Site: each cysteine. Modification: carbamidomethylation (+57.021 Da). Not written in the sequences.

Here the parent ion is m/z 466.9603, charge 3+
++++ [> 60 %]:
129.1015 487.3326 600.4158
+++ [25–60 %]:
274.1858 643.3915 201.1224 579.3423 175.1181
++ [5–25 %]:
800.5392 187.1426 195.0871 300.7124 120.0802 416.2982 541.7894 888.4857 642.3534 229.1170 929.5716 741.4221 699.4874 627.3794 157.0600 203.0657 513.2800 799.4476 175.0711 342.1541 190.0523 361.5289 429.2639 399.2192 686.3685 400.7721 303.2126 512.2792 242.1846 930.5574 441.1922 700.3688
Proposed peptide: IKDLETVIALKR
Certainty: 99%
Precursor mass error: -1.1 ppm | Matched intensity: 50% | Bonds covered: 10 of 11 | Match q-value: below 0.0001 | Protein: Liprin-beta homolog (hlb-1, Q94071) | Position in protein: 249-260 | Protein's organism: Caenorhabditis elegans | Residues the ladder does not order: D3-L4
Interpreted peaks: 175.1181 -> y1, 201.1224 -> int(TV), 229.1170 -> int(DL), 242.1846 -> b2, 300.7124 -> y5 2+, 303.2126 -> y2, 400.7721 -> y7 2+, 416.2982 -> y3, 429.2639 -> y11 3+, 487.3326 -> y4, 579.3423 -> y10 2+, 600.4158 -> y5, 643.3915 -> y11 2+, 699.4874 -> y6, 799.4476 -> b7, 800.5392 -> y7, 929.5716 -> y8

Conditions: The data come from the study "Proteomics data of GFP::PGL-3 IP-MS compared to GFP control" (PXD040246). Biological source: Caenorhabditis elegans. The digest was prepared with trypsin. The measurements used Orbitrap Exploris 480 as the mass spectrometer and HCD for fragmentation.